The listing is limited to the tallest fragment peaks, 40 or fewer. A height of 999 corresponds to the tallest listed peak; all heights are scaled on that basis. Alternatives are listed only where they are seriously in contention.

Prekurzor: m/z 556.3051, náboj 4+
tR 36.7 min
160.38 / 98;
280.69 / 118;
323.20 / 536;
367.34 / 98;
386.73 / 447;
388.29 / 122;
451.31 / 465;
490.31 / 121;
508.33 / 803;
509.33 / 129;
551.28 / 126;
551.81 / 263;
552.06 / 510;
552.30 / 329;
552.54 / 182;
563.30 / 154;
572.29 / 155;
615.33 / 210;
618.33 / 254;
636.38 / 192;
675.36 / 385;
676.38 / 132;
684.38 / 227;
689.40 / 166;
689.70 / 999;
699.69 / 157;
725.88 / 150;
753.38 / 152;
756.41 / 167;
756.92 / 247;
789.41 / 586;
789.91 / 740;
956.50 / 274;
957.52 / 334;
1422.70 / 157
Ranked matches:
* (tmtpro)-VRPDYTAQNLDHGK(tmtpro), very strong, 99%
Molecular formula: C85[13C]14H158N24[15N]4O29
Monoisotopic mass: 2221.2101 Da
Mass error: -8.4 ppm
Matched intensity: 55%
Backbone bonds with an ion: 7 of 13
Precursor neutral mass: 2221.191 Da
Order not fixed by the main ion series: V1-R2, P3-D4, Y5-Q8, L10-D11
Annotated peaks:
280.69 b_2 2+
323.20 y_3 2+
386.73 b_4 2+
451.31 y_1
508.33 y_2
551.81 p-H2O 4+
552.06 p-H2O 4+ 13C
552.30 p-H2O 4+ 13C2
618.33 b_8 2+
675.36 b_9 2+
725.88 y_10 2+
789.41 b_11 2+
789.91 b_11 2+ 13C

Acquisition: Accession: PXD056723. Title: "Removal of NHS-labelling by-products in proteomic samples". Species in the dataset: Homo sapiens and Bos taurus. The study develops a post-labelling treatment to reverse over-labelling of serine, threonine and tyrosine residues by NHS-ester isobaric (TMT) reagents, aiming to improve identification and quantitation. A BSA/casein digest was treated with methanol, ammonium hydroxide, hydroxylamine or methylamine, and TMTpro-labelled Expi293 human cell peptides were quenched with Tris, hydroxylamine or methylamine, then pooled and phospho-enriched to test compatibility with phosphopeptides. Conditions of this sample: strain: Expi293; material: cell line tryptic peptides; treatment: Tris quench. The protein sample was treated with trypsin for digestion. The peptide ions were fragmented by HCD; the mass spectrometer was Orbitrap Ascend.